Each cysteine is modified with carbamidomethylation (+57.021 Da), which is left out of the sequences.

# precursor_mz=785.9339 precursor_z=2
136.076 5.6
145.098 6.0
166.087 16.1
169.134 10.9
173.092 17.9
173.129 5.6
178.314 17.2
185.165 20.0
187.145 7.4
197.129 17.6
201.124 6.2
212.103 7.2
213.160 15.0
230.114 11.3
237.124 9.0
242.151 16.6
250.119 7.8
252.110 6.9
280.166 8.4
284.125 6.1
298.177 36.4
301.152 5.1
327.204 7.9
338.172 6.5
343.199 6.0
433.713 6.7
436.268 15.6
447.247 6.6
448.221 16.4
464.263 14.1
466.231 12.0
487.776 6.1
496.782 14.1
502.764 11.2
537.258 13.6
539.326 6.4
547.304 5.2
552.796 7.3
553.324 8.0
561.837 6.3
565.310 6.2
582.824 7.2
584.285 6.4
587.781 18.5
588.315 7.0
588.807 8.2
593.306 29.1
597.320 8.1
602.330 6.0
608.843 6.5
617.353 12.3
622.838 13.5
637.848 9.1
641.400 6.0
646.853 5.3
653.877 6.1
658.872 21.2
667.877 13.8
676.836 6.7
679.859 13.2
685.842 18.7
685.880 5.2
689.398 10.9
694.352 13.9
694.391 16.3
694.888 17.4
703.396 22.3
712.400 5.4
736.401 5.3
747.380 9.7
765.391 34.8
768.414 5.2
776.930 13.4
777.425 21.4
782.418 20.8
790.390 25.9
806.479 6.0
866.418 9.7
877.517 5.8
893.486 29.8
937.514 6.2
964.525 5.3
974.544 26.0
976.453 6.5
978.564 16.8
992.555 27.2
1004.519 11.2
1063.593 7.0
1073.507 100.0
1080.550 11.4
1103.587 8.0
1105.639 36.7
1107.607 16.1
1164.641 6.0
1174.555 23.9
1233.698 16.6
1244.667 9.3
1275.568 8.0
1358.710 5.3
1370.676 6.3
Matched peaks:
* 145.098 = int(TA-CO)
* 166.087 = y1
* 173.092 = int(TA)
* 185.165 = a2
* 212.103 = int(QT-H2O)
* 213.160 = b2
* 230.114 = int(QT)
* 237.124 = y2
* 242.151 = int(IQ)
* 252.110 = int(NH)
* 301.152 = int(QTA)
* 327.204 = b3
* 338.172 = y3
* 343.199 = int(IQT)
* 436.268 = a4
* 447.247 = b8++
* 448.221 = y4-H2O
* 464.263 = b4
* 466.231 = y4
* 487.776 = b9-H2O++
* 496.782 = b9++
* 553.324 = b10++
* 565.310 = a5
* 593.306 = b5
* 608.843 = b11-NH3++
* 617.353 = b11++
* 622.838 = y11++
* 658.872 = b12-H2O++
* 667.877 = b12++
* 679.859 = y12++
* 694.352 = b6
* 694.391 = b13-H2O++
* 694.888 = b13-NH3++
* 703.396 = b13++
* 736.401 = y13++
* 747.380 = b7-H2O
* 765.391 = b7
* 776.930 = p-H2O++
* 777.425 = p-NH3++
* 806.479 = y7
* 877.517 = y8
* 893.486 = b8
* 974.544 = b9-H2O
* 978.564 = y9
* 992.555 = b9
* 1105.639 = b10
* 1107.607 = y10
* 1233.698 = b11
* 1244.667 = y11
* 1358.710 = y12
Proposed peptide: VLNHETAKVIQTAF (prob. 99%)
Mods: none; Formula: C71H115N19O21; Calculated monoisotopic mass: 1569.8515 Da; Precursor mass error: +1.1 ppm; Backbone bonds with an ion: 13 of 13; Precursor neutral mass: 1569.853 Da; Order taken from the database: none

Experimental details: Species of origin: Homo sapiens. Sample conditions: method: Orbitrap Fusion Lumos, chymotrypsin digest, EThcD. Protein digestion was performed with chymotrypsin. The data were collected using HCD fragmentation.